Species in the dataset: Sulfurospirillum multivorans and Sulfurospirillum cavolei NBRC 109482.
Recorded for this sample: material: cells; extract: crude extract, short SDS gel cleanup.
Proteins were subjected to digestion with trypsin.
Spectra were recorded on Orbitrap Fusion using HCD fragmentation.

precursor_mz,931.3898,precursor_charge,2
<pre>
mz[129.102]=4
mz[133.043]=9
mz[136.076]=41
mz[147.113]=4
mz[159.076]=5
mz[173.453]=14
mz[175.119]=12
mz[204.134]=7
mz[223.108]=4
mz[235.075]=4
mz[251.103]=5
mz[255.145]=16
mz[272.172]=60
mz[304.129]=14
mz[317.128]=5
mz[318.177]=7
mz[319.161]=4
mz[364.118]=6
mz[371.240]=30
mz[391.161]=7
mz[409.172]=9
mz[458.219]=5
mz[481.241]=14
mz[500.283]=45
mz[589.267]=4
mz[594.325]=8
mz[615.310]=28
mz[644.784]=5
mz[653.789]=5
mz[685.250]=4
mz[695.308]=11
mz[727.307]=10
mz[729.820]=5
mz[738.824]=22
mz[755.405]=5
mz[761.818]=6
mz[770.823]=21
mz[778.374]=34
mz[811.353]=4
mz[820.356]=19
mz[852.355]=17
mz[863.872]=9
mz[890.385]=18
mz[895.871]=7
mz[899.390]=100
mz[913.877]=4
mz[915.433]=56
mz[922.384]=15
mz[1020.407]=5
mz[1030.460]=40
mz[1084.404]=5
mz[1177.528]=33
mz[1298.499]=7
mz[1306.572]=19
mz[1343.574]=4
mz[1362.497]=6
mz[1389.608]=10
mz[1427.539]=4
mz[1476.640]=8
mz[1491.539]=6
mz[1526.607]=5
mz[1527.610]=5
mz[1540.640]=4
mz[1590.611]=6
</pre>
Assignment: ASYSM(ox)EFDHYDEVPR
How sure: firm, 99%
Theoretical neutral mass: 1860.7625 Da; Protein: Elongation factor G (fusA, A0AA86AJA1); Residues: 666-680; Organism: Sulfurospirillum multivorans; Residues whose order the peaks leave open: none
Labelled peaks:
| m/z | ion |
|---|---|
| 175.119 | y1 |
| 272.172 | y2 |
| 371.240 | y3 |
| 500.283 | y4 |
| 615.310 | y5 |
| 778.374 | y6 |
| 915.433 | y7 |
| 458.219 | y7(2+) |
| 1030.460 | y8 |
| 1177.528 | y9 |
| 589.267 | y9(2+) |
| 1306.572 | y10 |
| 653.789 | y10(2+) |
| 727.307 | y11(2+) |
| 1540.640 | y12 |
| 770.823 | y12(2+) |
| 852.355 | y13(2+) |
| 895.871 | y14(2+) |
| 159.076 | b2 |
| 409.172 | b4 |
| 685.250 | b6 |
| 1084.404 | b9 |
| 1362.497 | b11 |
| 1491.539 | b12 |
| 1590.611 | b13 |
| 255.145 | y2-NH3 |
| 644.784 | y10-H2O(2+) |
| 1389.608 | y11-CH4SO |
| 695.308 | y11-CH4SO(2+) |
| 1476.640 | y12-CH4SO |
| 738.824 | y12-CH4SO(2+) |
| 761.818 | y12-H2O(2+) |
| 820.356 | y13-CH4SO(2+) |
| 863.872 | y14-CH4SO(2+) |
| 304.129 | b3-H2O |
| 391.161 | b4-H2O |
| 1020.407 | b9-CH4SO |
| 1298.499 | b11-CH4SO |
| 1427.539 | b12-CH4SO |
| 1526.607 | b13-CH4SO |
| 899.390 | p-CH4SO(2+) |
| 922.384 | p-H2O(2+) |
| 223.108 | int SY-CO |
| 235.075 | int SM(ox) |
| 251.103 | int SY |
| 364.118 | int SM(ox)E |
| 136.076 | imm. Y |
| 1527.610 | b13-CH4SO+i |